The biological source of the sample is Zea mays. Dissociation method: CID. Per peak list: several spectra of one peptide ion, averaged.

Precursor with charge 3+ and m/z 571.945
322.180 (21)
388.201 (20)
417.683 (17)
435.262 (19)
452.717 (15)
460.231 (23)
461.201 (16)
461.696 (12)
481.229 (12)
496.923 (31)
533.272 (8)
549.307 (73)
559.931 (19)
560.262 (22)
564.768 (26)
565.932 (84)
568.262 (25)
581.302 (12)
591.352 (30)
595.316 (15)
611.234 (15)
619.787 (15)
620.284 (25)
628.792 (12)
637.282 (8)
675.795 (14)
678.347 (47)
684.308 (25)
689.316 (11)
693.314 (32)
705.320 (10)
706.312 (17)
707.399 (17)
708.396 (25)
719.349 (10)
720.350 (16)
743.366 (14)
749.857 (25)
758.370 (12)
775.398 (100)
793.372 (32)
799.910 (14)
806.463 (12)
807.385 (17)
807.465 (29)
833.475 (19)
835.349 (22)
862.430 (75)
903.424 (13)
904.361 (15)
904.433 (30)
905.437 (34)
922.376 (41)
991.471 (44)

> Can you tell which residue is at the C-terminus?
R (arginine).

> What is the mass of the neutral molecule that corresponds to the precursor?
Subtract 1.00728 from the m/z and multiply the result by 3: 1712.813 Da.

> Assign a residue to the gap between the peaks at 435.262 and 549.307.
Observed difference: 114.045. Matching residue: asparagine (N). Residue mass: 114.043.

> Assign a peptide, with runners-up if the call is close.
QSIEQHESPENIFR
How sure: 99%

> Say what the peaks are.
| m/z | ion |
|---|---|
| 322.180 | y2 |
| 388.201 | y6^2 |
| 417.683 | b7-18^2 |
| 435.262 | y3 |
| 461.201 | b8-18^2 |
| 461.696 | b8-17^2 |
| 549.307 | y4 |
| 564.768 | y9^2 |
| 565.932 | precursor-18^3 |
| 568.262 | b5-18 |
| 619.787 | y10-18^2 |
| 620.284 | y10-17^2 |
| 628.792 | y10^2 |
| 678.347 | y5 |
| 684.308 | y11-18^2 |
| 693.314 | y11^2 |
| 705.320 | b6-18 |
| 706.312 | b6-17 |
| 749.857 | y12^2 |
| 758.370 | y6-17 |
| 775.398 | y6 |
| 793.372 | y13^2 |
| 835.349 | b7-17 |
| 862.430 | y7 |
| 922.376 | b8-17 |
| 991.471 | y8 |

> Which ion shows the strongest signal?
m/z: 775.398 | Ion: y6 | Description: the last 6 residues (PENIFR), charge 1+

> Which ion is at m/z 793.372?
For m/z 793.372, the assignment is y13^2: the last 13 residues (SIEQHESPENIFR), charge 2+.